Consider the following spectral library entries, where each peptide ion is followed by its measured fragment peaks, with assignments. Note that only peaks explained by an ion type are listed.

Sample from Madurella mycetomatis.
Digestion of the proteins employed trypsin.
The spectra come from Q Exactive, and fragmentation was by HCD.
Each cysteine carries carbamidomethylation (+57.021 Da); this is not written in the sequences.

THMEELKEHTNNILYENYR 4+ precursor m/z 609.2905
158.0923 6 y1-17
175.1190 24 y1
221.1032 10 b2-18
239.1139 65 b2
265.1178 5 YE-28 internal
267.1082 10 EH internal
293.1123 6 YE internal
321.1560 6 y2-17
338.1830 8 y2
370.1544 17 b3
390.1323 5 MEE internal
407.1572 6 YEN internal
435.1973 6 y3-17
452.2253 23 y3
499.1970 7 b4
563.2542 5 y4-18
568.2679 8 b9^2
581.2668 35 y4
628.2379 12 b5
732.8306 8 b12^2
741.3185 9 b6
744.3303 100 y5
839.4086 6 y6-18
857.4156 50 y6
980.4517 5 b8-18
Match confidence: 0.99

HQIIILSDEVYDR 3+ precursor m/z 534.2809
158.0921 13 y1-17
175.0715 12 SD-28 internal
175.1189 81 y1
183.1134 13 LS-18 internal
201.1228 15 LS internal
203.0660 16 SD internal
217.0820 11 DE-28 internal
242.1486 16 QI internal
245.0742 12 DE internal
249.0976 21 b2-17
266.1243 79 b2
273.1195 20 y2-17
279.0964 11 YD internal
290.1467 12 y2
332.1094 15 SDE internal
355.2346 10 QII internal
361.1973 47 b3-18
379.2081 78 b3
436.1818 22 y3-17
453.2070 61 y3
464.3007 10 a4
492.2919 100 b4
552.2788 51 y4
577.3842 14 a5
605.3745 52 b5
663.3106 12 y5-18
681.3190 47 y5
796.3467 30 y6
883.3776 41 y7
Match confidence: 0.99

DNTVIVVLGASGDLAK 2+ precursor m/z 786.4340
147.1128 14 y1
171.1128 8 LG internal
185.1647 16 VI-28 internal
198.0871 8 NT-18 internal
201.1228 19 y2-17
213.1592 25 VI internal
216.0972 10 NT internal
218.1502 15 y2
230.0768 47 b2
242.1499 10 LGA internal
260.0876 14 SGD internal
303.1290 9 a3
312.2287 13 VIV internal
313.1144 100 b3-18
331.1237 58 b3
331.2325 11 y3
412.1816 60 b4-18
430.1915 27 b4
503.2831 9 y5
590.3149 26 y6
718.3714 51 y8
813.4421 9 y9-18
831.4650 33 y9
930.5278 22 y10
1029.5879 22 y11
1142.6627 24 y12
Match confidence: 0.99

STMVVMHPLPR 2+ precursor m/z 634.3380
161.0923 13 a2
171.0761 11 b2-18
175.1195 28 y1
183.1487 8 PL-28 internal
189.0871 23 b2
203.1222 13 MV-28 internal
211.1448 7 PL internal
231.1159 14 MV internal
233.0959 10 TM internal
235.1189 10 HP internal
255.1448 40 y2-17
269.1069 11 MH internal
272.1717 30 y2
302.1166 66 b3-18
320.1289 20 b3
330.1867 16 MVV internal
368.1740 16 VMH internal
391.2003 16 a4
419.1953 21 b4
467.2420 7 VVMH internal
482.3087 100 y4
619.3690 51 y5
733.3787 8 y6-17
750.4072 64 y6
849.4765 91 y7
948.5430 44 y8
1079.5824 16 y9
Match confidence: 0.99